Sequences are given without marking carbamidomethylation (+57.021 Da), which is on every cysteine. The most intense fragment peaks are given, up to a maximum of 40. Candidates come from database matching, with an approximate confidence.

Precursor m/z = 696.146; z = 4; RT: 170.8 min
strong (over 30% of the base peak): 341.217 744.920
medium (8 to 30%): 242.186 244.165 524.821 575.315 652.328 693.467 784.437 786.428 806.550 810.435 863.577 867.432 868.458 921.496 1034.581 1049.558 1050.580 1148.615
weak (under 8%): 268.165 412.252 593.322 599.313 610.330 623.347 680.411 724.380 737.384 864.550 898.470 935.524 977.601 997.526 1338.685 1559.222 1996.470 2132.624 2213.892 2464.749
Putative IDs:
1) LALKPGLIGNANMVGLANLHAMGIAPPK (99%)
Mods: none | Calculated mass: 2780.5557 Da | Share of listed intensity explained: 66% | Bonds covered: 15 of 27 | Protein match: U4/U6 small nuclear ribonucleoprotein Prp3 (PRPF3, O43395) | Species: Homo sapiens | Observed mass: 2780.555 Da
Labelled peaks: 242.186 -> int LK; 244.165 -> y2; 268.165 -> int PGL; 341.217 -> y3; 412.252 -> y4; 524.821 -> b11 2+; 610.330 -> y12 2+; 693.467 -> b7; 744.920 -> y15 2+; 784.437 -> y8; 806.550 -> b8; 810.435 -> y16 2+; 863.577 -> b9; 921.496 -> y9; 977.601 -> b10; 1034.581 -> y10; 1148.615 -> y11

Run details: The sample originates from Homo sapiens. Conditions of this sample: strain: K562; treatment: none (nuclear proteome); extract: nuclear extract, FASP digest; method: label-free, SAX fractionation; fraction: SAX pH 4. MS2 fragmentation method: HCD.